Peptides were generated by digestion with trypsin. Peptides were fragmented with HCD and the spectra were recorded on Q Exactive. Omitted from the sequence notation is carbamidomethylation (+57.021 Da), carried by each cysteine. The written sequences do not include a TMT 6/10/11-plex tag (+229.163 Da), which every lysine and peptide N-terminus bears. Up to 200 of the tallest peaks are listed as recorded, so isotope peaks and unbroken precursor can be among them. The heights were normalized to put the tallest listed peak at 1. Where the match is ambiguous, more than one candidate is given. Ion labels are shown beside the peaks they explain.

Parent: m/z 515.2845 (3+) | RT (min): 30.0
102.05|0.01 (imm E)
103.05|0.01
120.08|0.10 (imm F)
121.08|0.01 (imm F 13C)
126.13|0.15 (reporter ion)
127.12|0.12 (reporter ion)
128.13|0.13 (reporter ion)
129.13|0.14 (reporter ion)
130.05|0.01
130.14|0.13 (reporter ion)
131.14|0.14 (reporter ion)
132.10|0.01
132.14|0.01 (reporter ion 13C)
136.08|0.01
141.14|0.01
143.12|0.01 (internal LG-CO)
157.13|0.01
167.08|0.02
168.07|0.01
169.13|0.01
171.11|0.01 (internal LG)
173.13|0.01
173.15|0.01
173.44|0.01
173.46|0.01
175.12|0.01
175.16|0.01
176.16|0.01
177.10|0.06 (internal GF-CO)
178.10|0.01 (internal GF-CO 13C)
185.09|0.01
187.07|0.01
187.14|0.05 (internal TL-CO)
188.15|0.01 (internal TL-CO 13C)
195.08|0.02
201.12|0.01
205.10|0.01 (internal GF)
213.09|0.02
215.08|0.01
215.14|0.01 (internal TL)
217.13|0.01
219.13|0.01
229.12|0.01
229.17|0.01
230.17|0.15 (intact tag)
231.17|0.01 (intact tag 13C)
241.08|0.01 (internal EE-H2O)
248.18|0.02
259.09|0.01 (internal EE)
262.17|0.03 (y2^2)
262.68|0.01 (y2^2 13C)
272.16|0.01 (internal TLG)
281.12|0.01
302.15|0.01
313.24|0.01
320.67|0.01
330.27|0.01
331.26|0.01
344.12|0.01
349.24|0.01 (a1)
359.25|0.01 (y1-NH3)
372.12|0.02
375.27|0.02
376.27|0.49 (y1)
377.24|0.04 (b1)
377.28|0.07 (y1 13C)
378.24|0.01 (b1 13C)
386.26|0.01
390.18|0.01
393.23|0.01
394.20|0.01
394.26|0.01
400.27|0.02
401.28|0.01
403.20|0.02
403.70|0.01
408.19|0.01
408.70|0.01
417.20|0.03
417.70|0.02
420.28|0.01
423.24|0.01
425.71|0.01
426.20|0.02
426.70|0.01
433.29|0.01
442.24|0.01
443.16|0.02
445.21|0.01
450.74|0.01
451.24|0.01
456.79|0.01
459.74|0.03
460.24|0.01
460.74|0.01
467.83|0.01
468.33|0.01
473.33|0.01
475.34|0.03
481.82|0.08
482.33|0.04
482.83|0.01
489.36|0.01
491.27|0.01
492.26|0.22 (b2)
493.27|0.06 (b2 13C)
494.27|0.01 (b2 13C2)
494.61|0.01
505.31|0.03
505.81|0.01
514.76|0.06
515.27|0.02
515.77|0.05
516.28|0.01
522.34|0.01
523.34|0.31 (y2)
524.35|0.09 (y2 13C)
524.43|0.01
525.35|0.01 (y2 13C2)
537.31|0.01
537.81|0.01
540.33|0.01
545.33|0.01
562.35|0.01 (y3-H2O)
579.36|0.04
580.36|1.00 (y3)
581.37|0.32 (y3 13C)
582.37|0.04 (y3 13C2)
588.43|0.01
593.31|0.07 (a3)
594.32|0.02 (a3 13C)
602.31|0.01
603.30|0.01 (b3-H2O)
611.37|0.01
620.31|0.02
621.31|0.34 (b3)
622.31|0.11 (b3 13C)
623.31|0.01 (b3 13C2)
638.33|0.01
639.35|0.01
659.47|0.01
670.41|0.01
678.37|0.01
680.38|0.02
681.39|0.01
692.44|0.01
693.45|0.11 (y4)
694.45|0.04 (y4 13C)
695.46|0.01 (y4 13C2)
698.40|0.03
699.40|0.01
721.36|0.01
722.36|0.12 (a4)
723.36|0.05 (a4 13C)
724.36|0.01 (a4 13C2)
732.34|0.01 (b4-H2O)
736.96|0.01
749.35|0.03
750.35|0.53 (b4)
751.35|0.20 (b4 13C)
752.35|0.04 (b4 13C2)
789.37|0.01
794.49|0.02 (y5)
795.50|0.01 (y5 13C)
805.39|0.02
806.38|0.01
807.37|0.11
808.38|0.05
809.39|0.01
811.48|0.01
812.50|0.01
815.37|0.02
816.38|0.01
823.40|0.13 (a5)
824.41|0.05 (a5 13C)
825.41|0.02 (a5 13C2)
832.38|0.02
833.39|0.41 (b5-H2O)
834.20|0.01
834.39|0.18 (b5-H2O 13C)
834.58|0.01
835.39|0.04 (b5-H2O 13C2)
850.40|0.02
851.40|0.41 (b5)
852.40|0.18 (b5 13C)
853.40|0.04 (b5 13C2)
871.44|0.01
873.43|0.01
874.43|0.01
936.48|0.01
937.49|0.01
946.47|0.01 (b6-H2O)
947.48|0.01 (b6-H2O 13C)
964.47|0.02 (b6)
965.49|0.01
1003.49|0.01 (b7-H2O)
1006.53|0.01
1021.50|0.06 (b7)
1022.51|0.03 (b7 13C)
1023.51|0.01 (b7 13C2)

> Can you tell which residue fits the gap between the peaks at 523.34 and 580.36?
A gap of 57.02 fits glycine (G), residue mass 57.02.

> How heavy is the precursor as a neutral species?
Take the m/z, subtract 1.00728, multiply what remains by 3, and you get 1542.832 Da.

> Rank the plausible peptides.
- FDEETLGFK [confident, 99%]

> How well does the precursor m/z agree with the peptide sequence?
Error in ppm: -1.2 (calculated m/z 515.2851).

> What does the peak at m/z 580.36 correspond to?
The m/z 580.36 peak is y3, meaning the last 3 residues (GFK), charge 1+.

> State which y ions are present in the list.
y1, y2, y3, y4 and y5.

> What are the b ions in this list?
b1, b2, b3, b4, b5, b6 and b7.